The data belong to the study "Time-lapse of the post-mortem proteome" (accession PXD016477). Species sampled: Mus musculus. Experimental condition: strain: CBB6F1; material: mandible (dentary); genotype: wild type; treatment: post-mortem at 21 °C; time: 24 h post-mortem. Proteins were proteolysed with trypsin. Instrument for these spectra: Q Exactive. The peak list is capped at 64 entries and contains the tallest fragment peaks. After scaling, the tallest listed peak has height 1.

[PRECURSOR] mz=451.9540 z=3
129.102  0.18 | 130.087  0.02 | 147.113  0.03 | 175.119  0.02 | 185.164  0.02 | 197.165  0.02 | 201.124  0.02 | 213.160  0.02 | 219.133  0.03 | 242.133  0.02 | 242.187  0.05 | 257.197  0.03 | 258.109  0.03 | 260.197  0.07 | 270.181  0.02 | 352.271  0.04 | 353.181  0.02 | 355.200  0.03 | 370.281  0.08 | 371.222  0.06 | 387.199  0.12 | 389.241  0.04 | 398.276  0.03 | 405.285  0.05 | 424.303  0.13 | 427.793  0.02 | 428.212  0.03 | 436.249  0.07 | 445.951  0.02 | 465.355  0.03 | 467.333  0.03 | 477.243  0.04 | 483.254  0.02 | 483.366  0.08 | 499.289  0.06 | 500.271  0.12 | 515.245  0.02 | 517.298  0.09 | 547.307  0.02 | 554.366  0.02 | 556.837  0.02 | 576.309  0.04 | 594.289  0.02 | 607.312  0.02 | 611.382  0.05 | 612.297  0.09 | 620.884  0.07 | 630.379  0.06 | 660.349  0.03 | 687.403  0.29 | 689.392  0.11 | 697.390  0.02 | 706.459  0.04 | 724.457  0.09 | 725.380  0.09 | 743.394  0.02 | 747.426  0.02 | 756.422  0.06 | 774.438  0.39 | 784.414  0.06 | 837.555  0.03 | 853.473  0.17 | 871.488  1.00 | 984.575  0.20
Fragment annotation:
* 147.113 = y1 +K
* 260.197 = y2 +L
* 389.241 = y3 +E
* 517.298 = y4 +Q
* 630.379 = y5 +L
* 687.403 = y6 +G
* 774.438 = y7 +S
* 871.488 = y8 +P
* 436.249 = y8^2+
* 984.575 = y9 +I
* 556.837 = y10^2+ +K
* 620.884 = y11^2+ +K
* 242.187 = b2 +LK
* 370.281 = b3 +K
* 483.366 = b4 +I
* 837.555 = b8
* 129.102 = y1-H2O
* 130.087 = y1-NH3
* 499.289 = y4-H2O
* 500.271 = y4-NH3
* 756.422 = y7-H2O
* 853.473 = y8-H2O
* 352.271 = b3-H2O
* 465.355 = b4-H2O
* 706.459 = b7-H2O
* 445.951 = prec-H2O^3+
* 257.197 = internal KK
* 258.109 = internal QE
* 355.200 = internal IPSG
* 428.212 = internal GLQE
* 467.333 = internal KKIP
* 483.254 = internal PSGLQ
* 612.297 = internal PSGLQE
Match: LKKIPSGLQELK
Confidence: firm
PTMs: none; Formula: C62H112N16O17; Monoisotopic mass: 1352.8391 Da; Bond coverage: 11 of 11; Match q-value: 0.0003; Protein: Asporin (Aspn, Q99MQ4); Protein's organism: Mus musculus; Precursor neutral mass: 1352.840 Da